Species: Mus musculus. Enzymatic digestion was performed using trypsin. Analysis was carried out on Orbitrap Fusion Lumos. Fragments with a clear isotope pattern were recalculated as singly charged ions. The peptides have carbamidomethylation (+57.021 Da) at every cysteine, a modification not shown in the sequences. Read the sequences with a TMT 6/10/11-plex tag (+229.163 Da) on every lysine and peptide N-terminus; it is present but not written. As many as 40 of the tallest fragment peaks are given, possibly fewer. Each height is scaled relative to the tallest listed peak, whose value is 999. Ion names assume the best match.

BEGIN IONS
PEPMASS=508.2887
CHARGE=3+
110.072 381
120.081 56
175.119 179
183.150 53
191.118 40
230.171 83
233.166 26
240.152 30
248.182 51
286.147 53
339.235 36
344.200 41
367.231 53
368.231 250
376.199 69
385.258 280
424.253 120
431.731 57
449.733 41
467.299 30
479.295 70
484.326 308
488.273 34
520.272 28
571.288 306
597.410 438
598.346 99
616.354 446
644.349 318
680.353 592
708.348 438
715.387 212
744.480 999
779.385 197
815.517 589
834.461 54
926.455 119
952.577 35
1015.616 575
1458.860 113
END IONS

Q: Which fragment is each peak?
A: 175.119 y1 +R, 385.258 y3 +PI, 484.326 y4 +V, 597.410 y5 +I, 744.480 y6 +F, 815.517 y7 +A, 952.577 y8 +H, 367.231 b1 +H, 424.253 b2 +G, 571.288 b3 +M[+15.9949], 286.147 b3 2+, 708.348 b4 +H, 779.385 b5 +A, 926.455 b6 +F, 520.272 b7 2+ +I, 368.231 y3-NH3, 467.299 y4-NH3, 644.349 b4-CH4SO, 715.387 b5-CH4SO, 339.235 a1, 680.353 a4, 110.072 Imm-H, 120.081 Imm-F, 230.171 tag ion

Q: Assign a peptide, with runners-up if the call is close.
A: HGM[+15.9949]HAFIVPIR (confident)